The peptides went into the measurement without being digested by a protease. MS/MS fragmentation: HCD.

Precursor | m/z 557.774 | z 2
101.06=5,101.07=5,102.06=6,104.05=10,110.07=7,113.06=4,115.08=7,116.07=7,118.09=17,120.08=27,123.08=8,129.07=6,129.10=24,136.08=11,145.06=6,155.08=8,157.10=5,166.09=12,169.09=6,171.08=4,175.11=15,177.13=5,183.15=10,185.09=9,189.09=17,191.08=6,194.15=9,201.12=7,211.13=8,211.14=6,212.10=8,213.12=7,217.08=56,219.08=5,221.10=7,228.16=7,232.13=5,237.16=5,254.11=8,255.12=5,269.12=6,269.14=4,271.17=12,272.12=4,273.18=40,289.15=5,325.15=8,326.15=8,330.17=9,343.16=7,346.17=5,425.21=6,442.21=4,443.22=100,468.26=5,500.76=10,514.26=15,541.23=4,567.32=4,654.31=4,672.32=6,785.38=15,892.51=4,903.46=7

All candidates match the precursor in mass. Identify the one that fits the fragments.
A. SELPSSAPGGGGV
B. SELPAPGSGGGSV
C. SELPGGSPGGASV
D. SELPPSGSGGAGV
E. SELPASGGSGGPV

Option A, SELPSSAPGGGGV. Compare the matched b and y ions: 11 for A, 4 for B, 4 for C, 5 for D and 4 for E.

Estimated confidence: 99%
What each peak is: 118.09: y1+ | 175.11: y2+ | 232.13: y3+ | 289.15: y4+ | 346.17: y5+ | 443.22: y6+ | 514.26: y7+ | 785.38: y10+ | 217.08: b2+ | 330.17: b3+ | 672.32: b7+ | 157.10: y2-H2O+ | 654.31: b7-H2O+ | 189.09: a2+ | 212.10: internal PGG | 254.11: internal PSS-H2O | 269.12: internal PGGG | 272.12: internal PSS | 326.15: internal PGGGG | 343.16: internal PSSA | 102.06: E immonium